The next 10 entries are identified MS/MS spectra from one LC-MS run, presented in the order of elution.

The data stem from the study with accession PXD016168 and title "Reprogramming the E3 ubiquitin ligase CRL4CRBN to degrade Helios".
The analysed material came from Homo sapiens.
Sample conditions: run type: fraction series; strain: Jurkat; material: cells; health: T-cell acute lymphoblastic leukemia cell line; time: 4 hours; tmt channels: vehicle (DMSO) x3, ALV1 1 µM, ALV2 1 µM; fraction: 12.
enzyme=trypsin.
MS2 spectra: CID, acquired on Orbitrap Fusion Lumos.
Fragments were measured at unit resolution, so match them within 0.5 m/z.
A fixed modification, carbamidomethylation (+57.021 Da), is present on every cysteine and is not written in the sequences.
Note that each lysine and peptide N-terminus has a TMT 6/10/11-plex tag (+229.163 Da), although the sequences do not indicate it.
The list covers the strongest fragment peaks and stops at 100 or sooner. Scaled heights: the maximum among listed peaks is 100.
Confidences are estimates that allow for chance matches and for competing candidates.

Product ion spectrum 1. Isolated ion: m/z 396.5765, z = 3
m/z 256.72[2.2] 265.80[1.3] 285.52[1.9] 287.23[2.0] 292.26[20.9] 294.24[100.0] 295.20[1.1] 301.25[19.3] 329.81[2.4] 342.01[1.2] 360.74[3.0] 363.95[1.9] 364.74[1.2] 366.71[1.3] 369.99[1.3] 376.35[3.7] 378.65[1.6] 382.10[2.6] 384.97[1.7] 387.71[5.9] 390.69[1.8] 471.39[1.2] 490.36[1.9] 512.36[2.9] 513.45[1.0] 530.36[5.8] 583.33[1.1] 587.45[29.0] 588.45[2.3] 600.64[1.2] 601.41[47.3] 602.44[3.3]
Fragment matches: y1 376.35 | y3 587.45 | y3++ 294.24 | y4++ 329.81 | b3 530.36 | b4 601.41 | b3-H2O 512.36 | b4-H2O++ 292.26 | b1 or b4++ 301.25 | b3-H2O M+1 513.45 | y3 M+1 588.45 | b4 M+1 602.44
Proposed sequence: AQTAPNK (prob. 98%)
Explained intensity: 86%; Cleavages seen: 3 of 6; Observed mass: 1186.708 Da

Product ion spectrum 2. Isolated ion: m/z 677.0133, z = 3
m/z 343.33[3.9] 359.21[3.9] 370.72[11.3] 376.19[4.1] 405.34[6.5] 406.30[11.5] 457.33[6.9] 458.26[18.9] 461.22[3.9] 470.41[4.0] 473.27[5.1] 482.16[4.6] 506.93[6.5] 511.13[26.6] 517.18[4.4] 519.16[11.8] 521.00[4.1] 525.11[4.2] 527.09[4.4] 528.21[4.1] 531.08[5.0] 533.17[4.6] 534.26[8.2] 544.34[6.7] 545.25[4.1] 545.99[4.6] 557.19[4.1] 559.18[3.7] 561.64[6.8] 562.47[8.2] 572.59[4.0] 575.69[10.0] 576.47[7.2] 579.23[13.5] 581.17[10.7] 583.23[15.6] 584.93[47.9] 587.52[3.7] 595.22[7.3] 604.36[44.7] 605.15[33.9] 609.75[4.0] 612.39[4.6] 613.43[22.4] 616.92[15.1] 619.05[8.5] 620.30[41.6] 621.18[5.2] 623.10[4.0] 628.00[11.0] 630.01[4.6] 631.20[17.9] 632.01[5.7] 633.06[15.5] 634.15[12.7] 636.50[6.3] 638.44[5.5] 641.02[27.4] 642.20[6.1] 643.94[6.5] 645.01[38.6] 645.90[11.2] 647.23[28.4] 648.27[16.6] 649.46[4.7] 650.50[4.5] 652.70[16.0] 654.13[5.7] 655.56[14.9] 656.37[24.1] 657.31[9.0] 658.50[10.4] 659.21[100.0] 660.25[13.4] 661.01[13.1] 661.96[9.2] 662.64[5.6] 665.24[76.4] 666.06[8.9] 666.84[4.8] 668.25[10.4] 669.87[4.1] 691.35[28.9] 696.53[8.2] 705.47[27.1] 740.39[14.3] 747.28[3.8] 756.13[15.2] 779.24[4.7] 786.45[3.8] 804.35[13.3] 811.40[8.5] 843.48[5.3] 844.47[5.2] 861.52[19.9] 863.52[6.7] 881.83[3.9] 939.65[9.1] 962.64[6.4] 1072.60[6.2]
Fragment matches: y4 519.16 | y5 620.30 | y6 691.35 | y7 804.35 | y8 861.52 | y12++ 645.01 | b2 458.26 | b4 612.39 | b5 740.39 | b6 811.40 | b8++ 534.26 | b9++ 584.93 | b10++ 613.43 | b11++ 669.87 | b12++ 705.47 | b13++ 756.13 | b10-H2O++ 604.36 | b12-H2O++ 696.53 | y5 M+1 621.18
Proposed sequence: NNPGQAQQTGLATNTER (prob. 99%)
Explained intensity: 31%; Cleavages seen: 10 of 16; Observed mass: 2028.018 Da

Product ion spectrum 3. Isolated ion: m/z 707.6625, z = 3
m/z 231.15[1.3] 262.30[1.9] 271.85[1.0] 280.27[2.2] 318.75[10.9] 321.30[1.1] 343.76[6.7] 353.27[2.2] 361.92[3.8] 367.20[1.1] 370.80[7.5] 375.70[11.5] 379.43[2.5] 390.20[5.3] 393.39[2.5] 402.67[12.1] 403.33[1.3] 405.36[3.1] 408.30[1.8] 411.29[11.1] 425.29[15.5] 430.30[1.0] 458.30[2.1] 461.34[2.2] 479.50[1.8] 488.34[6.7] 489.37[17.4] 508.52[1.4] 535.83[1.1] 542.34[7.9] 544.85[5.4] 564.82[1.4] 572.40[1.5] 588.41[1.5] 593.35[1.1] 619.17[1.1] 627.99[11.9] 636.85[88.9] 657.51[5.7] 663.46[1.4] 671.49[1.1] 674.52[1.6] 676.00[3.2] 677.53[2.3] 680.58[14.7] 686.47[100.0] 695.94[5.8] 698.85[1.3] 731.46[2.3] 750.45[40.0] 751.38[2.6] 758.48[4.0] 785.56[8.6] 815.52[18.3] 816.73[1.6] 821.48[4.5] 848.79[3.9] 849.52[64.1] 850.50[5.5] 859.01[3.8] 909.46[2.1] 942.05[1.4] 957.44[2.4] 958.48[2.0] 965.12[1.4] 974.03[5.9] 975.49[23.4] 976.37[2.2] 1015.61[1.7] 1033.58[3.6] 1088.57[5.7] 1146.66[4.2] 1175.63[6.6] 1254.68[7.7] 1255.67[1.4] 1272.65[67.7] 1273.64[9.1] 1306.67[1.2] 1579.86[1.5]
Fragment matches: y3 405.36 | y4 542.34 | y5 657.51 | y6 758.48 | y7 815.52 | y8 975.49 | y8++ 488.34 | y9 1088.57 | y9++ 544.85 | y10 1175.63 | y11 1272.65 | y11++ 636.85 | y12++ 686.47 | b1 390.20 | b2 489.37 | b3++ 318.75 | b4 750.45 | b4++ 375.70 | b5 849.52 | b7 1033.58 | b8 1146.66 | b9 1306.67 | b13++ 859.01 | b14++ 909.46 | b15++ 974.03 | y8-H2O 957.44 | y11-H2O 1254.68 | y11-H2O++ 627.99 | y12-H2O++ 677.53 | a2 461.34 | a5 821.48 | y11+++ or b5++ 425.29 | b4 M+1 751.38 | b5 M+1 850.50 | y8 M+1 976.37 | y11-H2O M+1 1255.67 | y11 M+1 1273.64
Proposed sequence: CVM(ox)NVPSLCGTDHTER (prob. 99%)
Explained intensity: 82%; Cleavages seen: 15 of 15; Observed mass: 2119.966 Da

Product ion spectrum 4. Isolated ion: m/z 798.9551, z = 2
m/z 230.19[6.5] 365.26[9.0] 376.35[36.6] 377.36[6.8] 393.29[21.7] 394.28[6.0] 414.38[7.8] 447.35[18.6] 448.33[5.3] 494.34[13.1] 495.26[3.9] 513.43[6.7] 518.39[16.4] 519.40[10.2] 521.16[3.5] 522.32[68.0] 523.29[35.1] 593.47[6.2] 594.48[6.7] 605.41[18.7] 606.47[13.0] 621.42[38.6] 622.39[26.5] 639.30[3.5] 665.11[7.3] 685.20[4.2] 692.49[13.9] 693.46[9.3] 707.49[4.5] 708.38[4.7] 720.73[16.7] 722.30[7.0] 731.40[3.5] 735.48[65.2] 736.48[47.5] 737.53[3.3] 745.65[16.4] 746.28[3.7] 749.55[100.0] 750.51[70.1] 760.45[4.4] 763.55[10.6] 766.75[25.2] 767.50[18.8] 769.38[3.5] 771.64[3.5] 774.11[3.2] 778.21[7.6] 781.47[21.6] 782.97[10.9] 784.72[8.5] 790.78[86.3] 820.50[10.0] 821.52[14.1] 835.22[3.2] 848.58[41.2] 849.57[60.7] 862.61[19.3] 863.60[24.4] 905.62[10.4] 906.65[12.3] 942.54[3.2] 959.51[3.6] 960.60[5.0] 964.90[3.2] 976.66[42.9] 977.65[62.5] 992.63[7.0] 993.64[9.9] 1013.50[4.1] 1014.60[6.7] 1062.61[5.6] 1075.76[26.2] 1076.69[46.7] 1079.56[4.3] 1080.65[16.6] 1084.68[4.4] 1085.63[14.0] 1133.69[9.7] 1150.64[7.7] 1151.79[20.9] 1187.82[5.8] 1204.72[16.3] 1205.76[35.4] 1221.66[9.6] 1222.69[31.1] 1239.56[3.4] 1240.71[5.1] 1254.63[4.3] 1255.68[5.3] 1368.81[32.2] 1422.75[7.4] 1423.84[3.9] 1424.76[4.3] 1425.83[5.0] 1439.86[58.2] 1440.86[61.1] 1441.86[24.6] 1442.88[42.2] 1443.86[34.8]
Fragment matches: y1 376.35 | y2 447.35 | y3 518.39 | y4 605.41 | y5 692.49 | y6 749.55 | y7 862.61 | y8 976.66 | y9 1075.76 | y10 1204.72 | b1 393.29 | b2 522.32 | b3 621.42 | b4 735.48 | b5 848.58 | b6 905.62 | b7 992.63 | b8 1079.56 | b9 1150.64 | b10 1221.66 | y10-NH3 1187.82 | b8-NH3 1062.61 | b9-NH3 1133.69 | a1 365.26 | a2 494.34 | a3 593.47 | a4 707.49 | y1 M+1 377.36 | b1 M+1 394.28 | y2 M+1 448.33
Proposed sequence: YEVNIGSSAAK (prob. 99%)
Explained intensity: 35%; Cleavages seen: 10 of 10; Observed mass: 1595.896 Da

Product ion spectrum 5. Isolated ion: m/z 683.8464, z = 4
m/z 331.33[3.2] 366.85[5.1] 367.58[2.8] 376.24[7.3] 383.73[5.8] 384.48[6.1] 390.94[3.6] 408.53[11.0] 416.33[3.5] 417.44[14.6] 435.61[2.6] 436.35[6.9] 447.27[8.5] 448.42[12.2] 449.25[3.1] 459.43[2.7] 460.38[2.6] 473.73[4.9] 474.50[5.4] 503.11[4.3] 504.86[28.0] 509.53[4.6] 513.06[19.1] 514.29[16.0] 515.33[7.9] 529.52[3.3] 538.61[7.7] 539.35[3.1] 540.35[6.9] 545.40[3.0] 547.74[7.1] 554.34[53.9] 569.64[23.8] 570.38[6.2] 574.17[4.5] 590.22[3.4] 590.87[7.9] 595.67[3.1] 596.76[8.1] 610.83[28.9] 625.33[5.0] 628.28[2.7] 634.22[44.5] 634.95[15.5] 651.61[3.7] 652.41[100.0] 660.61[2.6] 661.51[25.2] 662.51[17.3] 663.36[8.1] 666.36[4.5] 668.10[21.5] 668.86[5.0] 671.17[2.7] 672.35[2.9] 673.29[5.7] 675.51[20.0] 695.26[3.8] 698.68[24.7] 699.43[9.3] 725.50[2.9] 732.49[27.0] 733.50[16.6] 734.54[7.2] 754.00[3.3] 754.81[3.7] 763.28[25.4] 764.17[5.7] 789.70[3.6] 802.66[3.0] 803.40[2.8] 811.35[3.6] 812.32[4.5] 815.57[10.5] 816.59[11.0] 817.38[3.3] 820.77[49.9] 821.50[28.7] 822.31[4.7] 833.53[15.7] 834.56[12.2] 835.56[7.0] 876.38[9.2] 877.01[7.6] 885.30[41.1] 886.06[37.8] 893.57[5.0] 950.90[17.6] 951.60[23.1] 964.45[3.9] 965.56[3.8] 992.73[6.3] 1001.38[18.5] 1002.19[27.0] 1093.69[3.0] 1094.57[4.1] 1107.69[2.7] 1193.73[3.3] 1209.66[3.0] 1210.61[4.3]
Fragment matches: y1 376.24 | y5++ 448.42 | y7++ 569.64 | y9++ 698.68 | y10++ 763.28 | y11++ 820.77 | y12++ 885.30 | y13++ 950.90 | y14++ 1001.38 | y14+++ 668.10 | b4 661.51 | b5 732.49 | b6 833.53 | b7 964.45 | b8 1093.69 | b6-H2O 815.57 | b6-NH3 816.59 | y13+++ or y8++ 634.22 | b5 M+1 733.50
Proposed sequence: VANFATMEDEEELEERPHK (prob. 99%)
Explained intensity: 34%; Cleavages seen: 10 of 18; Observed mass: 2731.356 Da

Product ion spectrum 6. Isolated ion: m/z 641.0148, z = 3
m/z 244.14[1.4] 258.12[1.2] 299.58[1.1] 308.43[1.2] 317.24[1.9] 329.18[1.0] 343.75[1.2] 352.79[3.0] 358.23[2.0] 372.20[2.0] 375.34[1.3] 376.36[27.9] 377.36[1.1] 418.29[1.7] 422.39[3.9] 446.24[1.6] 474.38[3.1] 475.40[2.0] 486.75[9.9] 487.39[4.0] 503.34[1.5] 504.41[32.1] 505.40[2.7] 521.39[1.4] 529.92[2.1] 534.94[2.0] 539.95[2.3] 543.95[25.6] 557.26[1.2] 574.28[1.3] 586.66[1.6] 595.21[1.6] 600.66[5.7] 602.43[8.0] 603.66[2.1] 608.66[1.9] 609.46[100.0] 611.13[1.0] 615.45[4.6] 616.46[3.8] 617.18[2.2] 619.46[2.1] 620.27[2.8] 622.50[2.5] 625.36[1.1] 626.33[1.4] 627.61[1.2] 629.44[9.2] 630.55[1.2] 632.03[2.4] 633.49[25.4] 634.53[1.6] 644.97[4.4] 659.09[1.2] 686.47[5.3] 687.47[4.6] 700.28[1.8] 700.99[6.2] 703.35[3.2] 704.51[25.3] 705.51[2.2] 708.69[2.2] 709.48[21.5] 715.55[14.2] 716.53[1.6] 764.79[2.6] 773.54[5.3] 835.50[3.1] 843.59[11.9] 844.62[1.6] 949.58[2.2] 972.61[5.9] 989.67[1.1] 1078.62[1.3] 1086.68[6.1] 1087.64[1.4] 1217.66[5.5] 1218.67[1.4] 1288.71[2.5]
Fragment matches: y1 376.36 | y2 504.41 | y3 633.49 | y4 704.51 | y4++ 352.79 | y5 835.50 | y6 949.58 | y7 1078.62 | y7++ 539.95 | b2 474.38 | b3 602.43 | b4 715.55 | b5 843.59 | b6 972.61 | b6++ 486.75 | b7 1086.68 | b7++ 543.95 | b8 1217.66 | b8++ 609.46 | b9 1288.71 | b9++ 644.97 | b10++ 709.48 | b11++ 773.54 | y3-H2O 615.45 | y4-H2O 686.47 | y1 M+1 377.36 | y2 M+1 505.40 | y3 M+1 634.53 | y4 M+1 705.51 | b4 M+1 716.53 | b5 M+1 844.62 | b7 M+1 1087.64 | b8 M+1 1218.67
Proposed sequence: MIQIQENMAEQK (prob. 99%)
Explained intensity: 78%; Cleavages seen: 10 of 11; Observed mass: 1920.023 Da

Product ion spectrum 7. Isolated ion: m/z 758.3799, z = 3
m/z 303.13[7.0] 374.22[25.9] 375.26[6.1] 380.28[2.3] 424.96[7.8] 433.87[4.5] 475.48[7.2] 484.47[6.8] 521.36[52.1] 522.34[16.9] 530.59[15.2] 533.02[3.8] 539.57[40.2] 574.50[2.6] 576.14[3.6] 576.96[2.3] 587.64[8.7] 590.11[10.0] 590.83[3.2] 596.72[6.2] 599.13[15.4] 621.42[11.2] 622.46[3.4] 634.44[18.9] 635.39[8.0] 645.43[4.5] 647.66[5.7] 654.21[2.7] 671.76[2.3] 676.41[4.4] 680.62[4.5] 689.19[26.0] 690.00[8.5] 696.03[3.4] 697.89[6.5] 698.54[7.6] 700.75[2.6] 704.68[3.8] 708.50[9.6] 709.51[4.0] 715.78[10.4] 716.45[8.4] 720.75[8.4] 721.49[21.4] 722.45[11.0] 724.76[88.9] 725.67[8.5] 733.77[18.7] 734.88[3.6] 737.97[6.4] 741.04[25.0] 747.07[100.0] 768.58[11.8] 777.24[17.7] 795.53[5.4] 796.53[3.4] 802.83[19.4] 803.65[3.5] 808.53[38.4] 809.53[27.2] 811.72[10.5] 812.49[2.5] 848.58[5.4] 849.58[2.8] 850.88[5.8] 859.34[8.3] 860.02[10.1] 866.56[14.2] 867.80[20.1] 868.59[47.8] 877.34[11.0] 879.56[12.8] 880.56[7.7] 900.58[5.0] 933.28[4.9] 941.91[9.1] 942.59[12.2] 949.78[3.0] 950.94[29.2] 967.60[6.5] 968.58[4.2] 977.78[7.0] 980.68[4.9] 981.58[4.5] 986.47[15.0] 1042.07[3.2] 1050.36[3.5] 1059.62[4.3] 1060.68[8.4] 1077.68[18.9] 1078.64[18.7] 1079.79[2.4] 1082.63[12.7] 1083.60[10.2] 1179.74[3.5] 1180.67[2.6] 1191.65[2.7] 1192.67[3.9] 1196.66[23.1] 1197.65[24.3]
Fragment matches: y3 374.22 | y4 521.36 | y5 634.44 | y6 721.49 | y7 808.53 | y8 879.56 | y9 980.68 | y10 1077.68 | y10++ 539.57 | y11 1191.65 | b3 621.42 | b4 708.50 | b5 795.53 | b6 866.56 | b7 967.60 | b8 1082.63 | b9 1196.66 | b9++ 599.13 | b11++ 697.89 | b12++ 733.77 | b13++ 777.24 | b15++ 877.34 | b12-H2O++ 724.76 | y3 M+1 375.26 | y4 M+1 522.34 | b3 M+1 622.46 | y5 M+1 635.39 | b4 M+1 709.51 | y6 M+1 722.45 | b5 M+1 796.53 | y8 M+1 880.56 | b7 M+1 968.58 | b8 M+1 1083.60
Proposed sequence: DYLSSATDNPTASSLFAQR (prob. 99%)
Explained intensity: 45%; Cleavages seen: 14 of 18; Observed mass: 2272.118 Da

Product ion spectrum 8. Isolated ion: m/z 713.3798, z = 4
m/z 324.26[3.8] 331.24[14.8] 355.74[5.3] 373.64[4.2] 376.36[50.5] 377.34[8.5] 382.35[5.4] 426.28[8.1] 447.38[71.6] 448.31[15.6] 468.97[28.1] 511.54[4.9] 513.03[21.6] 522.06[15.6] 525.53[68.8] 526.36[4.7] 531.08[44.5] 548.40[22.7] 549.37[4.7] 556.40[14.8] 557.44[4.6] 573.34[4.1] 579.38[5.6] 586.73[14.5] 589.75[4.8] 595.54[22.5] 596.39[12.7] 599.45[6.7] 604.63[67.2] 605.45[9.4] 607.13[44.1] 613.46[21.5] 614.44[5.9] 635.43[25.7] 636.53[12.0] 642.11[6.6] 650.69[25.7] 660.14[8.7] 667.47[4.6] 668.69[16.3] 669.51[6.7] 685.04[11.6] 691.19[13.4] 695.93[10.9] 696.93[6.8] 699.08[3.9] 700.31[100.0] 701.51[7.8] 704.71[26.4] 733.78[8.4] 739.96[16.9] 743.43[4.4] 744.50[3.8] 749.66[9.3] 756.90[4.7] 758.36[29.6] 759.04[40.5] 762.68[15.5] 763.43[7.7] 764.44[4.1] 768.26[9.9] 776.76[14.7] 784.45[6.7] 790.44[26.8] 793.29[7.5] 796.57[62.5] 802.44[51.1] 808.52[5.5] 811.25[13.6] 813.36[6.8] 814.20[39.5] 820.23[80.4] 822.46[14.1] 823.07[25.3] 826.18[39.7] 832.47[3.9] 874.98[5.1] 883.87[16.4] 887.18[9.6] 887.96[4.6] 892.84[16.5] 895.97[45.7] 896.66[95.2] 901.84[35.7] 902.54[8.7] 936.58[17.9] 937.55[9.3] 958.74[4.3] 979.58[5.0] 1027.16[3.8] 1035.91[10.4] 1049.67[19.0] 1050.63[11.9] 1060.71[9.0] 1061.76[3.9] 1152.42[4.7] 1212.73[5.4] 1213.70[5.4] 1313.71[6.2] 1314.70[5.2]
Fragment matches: y1 376.36 | y2 447.38 | y3 548.40 | y4 635.43 | y5 763.43 | y5++ 382.35 | y8 1060.71 | y8++ 531.08 | y9++ 604.63 | y10++ 668.69 | y12++ 776.76 | y13++ 820.23 | y14++ 901.84 | b1 331.24 | b3 556.40 | b4 613.46 | b7 936.58 | b8 1049.67 | b8++ 525.53 | b9 1212.73 | b12++ 758.36 | b13++ 822.46 | b14++ 895.97 | b6-NH3 790.44 | b12-H2O++ 749.66 | b14-H2O++ 887.18 | y1 M+1 377.34 | y2 M+1 448.31 | y3 M+1 549.37 | b3 M+1 557.44 | b4 M+1 614.44 | y4 M+1 636.53 | y5 M+1 764.44 | b7 M+1 937.55 | b8 M+1 1050.63 | y8 M+1 1061.76
Proposed sequence: TPQGPPEIYSDTQFPSLQSTAK (prob. 99%)
Explained intensity: 45%; Cleavages seen: 15 of 21; Observed mass: 2849.490 Da

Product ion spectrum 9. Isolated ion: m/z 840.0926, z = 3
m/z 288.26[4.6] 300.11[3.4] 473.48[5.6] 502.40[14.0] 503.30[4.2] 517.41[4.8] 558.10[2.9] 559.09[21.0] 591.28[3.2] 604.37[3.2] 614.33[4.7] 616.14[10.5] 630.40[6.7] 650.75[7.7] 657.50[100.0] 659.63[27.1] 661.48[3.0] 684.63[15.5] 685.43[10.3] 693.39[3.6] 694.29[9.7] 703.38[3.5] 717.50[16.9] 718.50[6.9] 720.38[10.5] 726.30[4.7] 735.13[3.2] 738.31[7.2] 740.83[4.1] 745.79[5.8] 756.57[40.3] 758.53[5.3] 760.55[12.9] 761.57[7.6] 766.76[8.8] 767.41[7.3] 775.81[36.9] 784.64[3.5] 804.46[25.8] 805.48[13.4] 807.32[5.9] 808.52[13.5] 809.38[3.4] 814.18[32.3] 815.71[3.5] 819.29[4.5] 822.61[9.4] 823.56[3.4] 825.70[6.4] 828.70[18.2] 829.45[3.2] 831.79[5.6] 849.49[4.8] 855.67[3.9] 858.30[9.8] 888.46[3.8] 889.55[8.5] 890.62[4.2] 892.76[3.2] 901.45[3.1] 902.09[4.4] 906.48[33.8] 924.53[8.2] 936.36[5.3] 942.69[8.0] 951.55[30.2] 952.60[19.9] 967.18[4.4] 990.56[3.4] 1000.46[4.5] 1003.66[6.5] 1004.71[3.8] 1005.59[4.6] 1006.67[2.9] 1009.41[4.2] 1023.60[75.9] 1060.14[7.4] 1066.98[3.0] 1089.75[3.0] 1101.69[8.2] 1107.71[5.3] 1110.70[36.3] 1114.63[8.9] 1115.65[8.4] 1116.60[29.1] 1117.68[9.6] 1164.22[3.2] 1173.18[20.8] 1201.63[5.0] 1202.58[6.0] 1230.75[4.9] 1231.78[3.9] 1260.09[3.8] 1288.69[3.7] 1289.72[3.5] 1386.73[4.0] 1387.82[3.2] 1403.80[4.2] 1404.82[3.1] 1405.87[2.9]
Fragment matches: y2 288.26 | y4 502.40 | y5 630.40 | y6 717.50 | y7 804.46 | y8 951.55 | y9 1114.63 | y10 1201.63 | y11 1288.69 | y13++ 758.53 | y20++ 1101.69 | b3 517.41 | b4 604.37 | b5 661.48 | b6 760.55 | b7 889.55 | b8 1003.66 | b9++ 559.09 | b10 1230.75 | b10++ 616.14 | b11++ 659.63 | b14++ 858.30 | y4 M+1 503.30 | y6 M+1 718.50 | b6 M+1 761.57 | y7 M+1 805.48 | b7 M+1 890.62 | y8 M+1 952.60 | b8 M+1 1004.71 | b10 M+1 1231.78 | y11 M+1 1289.72
Proposed sequence: SSLSGVENLNSSYFSSQDVLR (prob. 99%)
Explained intensity: 29%; Cleavages seen: 17 of 20; Observed mass: 2517.256 Da

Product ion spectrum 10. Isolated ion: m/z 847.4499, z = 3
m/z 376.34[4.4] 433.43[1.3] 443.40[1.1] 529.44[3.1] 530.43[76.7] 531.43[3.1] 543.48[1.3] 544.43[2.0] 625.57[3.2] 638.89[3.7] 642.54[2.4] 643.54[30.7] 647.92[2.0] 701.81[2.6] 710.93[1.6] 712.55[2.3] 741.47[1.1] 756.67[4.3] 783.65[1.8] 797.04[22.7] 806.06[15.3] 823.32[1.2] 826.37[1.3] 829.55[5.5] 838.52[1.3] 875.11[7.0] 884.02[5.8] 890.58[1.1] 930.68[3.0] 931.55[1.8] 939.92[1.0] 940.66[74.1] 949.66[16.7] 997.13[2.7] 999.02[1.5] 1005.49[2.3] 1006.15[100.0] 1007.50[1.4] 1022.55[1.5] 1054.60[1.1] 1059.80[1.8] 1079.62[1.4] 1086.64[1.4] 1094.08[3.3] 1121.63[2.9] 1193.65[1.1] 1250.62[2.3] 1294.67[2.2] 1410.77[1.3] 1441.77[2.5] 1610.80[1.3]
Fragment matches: y1 376.34 | y3 530.43 | y4 643.54 | y5 756.67 | y7 930.68 | b7 1022.55 | b8 1121.63 | b9 1250.62 | b10 1410.77 | b12 1610.80 | b12++ 806.06 | b15++ 949.66 | b16++ 1006.15 | y4-H2O 625.57 | b7-NH3 1005.49 | b12-H2O++ 797.04 | b14-H2O++ 884.02 | b15-H2O++ 940.66 | b16-H2O++ 997.13 | y3 M+1 531.43 | y7 M+1 931.55
Proposed sequence: EVYQGSEVECTVSSLLPGK (prob. 99%)
Explained intensity: 86%; Cleavages seen: 9 of 18; Observed mass: 2539.328 Da